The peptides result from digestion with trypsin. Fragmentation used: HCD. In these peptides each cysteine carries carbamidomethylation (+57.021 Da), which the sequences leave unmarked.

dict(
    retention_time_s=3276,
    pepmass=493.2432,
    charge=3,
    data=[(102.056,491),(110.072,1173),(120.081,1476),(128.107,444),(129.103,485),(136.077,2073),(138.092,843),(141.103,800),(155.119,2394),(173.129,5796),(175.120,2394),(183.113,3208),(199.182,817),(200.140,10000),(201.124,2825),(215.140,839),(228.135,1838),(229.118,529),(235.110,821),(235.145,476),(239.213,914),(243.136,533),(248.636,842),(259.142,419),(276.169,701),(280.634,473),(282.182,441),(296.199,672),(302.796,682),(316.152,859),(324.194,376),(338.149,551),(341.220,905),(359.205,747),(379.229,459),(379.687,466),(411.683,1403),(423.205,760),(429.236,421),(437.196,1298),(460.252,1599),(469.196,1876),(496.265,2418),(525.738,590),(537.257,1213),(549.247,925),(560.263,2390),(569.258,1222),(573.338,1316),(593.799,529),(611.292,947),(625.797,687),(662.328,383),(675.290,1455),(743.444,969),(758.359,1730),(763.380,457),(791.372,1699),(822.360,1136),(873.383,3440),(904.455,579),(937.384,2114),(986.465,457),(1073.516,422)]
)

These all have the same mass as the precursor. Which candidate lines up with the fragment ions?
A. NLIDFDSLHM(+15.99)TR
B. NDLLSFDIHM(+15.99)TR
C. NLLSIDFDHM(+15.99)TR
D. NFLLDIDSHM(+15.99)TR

Candidate C.

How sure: 0.99
Fragment ions: {"200.140": "a2", "173.129": "LS-CO internal", "873.383": "y7-CH4SO", "183.113": "LS-H2O internal", "201.124": "LS internal", "496.265": "y4-CH4SO", "175.120": "y1", "560.263": "y4", "937.384": "y7", "469.196": "y7++", "228.135": "b2", "758.359": "y6-CH4SO", "120.081": "immonium F", "675.290": "y5", "411.683": "y6++", "437.196": "y7-CH4SO++", "569.258": "y9++", "537.257": "y9-CH4SO++", "110.072": "immonium H", "822.360": "y6", "611.292": "y5-CH4SO", "341.220": "b3", "316.152": "SID internal", "248.636": "y4-CH4SO++", "423.205": "y3", "359.205": "y3-CH4SO", "276.169": "y2", "625.797": "y10++", "525.738": "y8++", "338.149": "y5++", "229.118": "ID internal", "593.799": "y10-CH4SO++", "280.634": "y4++", "379.687": "y6-CH4SO++", "429.236": "LSID internal", "259.142": "y2-NH3", "324.194": "b3-NH3"}